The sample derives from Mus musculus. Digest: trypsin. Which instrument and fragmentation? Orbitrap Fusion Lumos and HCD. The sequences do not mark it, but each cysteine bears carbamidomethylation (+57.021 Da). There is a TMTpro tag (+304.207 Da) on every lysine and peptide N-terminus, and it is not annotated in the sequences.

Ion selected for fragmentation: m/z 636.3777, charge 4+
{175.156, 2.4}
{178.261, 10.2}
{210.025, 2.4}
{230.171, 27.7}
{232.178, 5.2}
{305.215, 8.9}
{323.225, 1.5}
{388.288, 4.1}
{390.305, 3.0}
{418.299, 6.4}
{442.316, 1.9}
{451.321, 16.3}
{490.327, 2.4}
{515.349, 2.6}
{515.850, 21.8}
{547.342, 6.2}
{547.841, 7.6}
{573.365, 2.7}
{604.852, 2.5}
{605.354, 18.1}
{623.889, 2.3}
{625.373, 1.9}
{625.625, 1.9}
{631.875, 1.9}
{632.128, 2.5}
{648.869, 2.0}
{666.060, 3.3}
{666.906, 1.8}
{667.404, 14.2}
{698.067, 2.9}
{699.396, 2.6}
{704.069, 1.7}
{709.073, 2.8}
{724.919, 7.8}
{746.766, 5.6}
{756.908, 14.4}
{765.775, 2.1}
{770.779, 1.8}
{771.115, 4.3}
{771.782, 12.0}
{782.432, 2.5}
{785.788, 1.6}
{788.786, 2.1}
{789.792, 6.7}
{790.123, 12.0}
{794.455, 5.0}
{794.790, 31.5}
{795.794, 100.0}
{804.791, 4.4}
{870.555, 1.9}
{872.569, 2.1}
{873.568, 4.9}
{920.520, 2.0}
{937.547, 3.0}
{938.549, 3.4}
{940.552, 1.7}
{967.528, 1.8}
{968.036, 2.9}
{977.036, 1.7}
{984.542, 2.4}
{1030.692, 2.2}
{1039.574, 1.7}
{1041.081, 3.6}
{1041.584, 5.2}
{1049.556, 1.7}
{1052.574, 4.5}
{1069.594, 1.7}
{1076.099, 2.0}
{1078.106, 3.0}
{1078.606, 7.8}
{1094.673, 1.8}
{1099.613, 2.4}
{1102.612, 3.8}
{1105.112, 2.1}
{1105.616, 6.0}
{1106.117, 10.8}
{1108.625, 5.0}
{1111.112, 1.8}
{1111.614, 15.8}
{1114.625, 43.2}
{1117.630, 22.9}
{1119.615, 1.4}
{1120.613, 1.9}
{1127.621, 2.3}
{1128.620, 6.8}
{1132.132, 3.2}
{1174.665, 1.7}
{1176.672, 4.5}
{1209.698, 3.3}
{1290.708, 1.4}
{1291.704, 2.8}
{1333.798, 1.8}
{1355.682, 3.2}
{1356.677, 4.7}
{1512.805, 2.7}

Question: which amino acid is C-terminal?
Lysine (K).

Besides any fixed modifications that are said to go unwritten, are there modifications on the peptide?
No modification to report.

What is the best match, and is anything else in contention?
LEKDDSTDFKK (prob. 0.99)

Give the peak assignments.
515.85 y3^2, 605.35 b5^2, 451.32 y1, 756.91 b8^2, 667.40 y6^2, 305.22 whole tag, 724.92 y7^2, 547.84 b4^2, 418.30 b1, 547.34 b2, 666.06 y9^3, 1209.70 b5, 390.31 a1, 698.07 b10^3, 709.07 y10^3, 573.37 y4^2, 1512.81 b8, 699.40 b7^2, 782.43 y8^2, 632.13 parent-NH3^4, 490.33 b3^2, 623.89 y5^2, 1030.69 y3, 648.87 b6^2, 631.88 parent-H2O^4, 442.32 y2^2, 1333.80 y6, 1094.67 b4

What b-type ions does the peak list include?
b1, b2, b3, b4, b5, b6, b7, b8 and b10.

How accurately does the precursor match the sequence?
Against the calculated m/z of 636.3772, the error is +0.8 ppm.